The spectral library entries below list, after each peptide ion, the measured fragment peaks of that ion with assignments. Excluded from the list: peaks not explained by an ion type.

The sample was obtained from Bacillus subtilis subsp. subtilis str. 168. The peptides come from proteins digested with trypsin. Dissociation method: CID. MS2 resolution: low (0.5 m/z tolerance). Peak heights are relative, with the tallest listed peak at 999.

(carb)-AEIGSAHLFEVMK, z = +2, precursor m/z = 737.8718
244.07 98 b2
278.25 89 y2
329.12 91 a3
377.33 118 y3
414.23 180 b4
483.29 90 b5-H2O
506.32 125 y4
531.33 159 y9++
559.87 300 y10++
616.47 896 y11++
653.30 414 y5
671.95 620 y12-H2O++
681.10 269 y12++
709.41 223 b7
728.77 235 prec-H2O++
766.47 204 y6
822.53 151 b8
903.56 680 y7
904.61 153 y7 isotope
969.61 158 b9
974.55 375 y8
975.56 117 y8 isotope
1061.69 272 y9
1062.66 94 y9 isotope
1098.63 269 b10
1118.62 999 y10
1119.60 284 y10 isotope
1197.61 294 b11
1328.79 163 b12
Probability: 0.85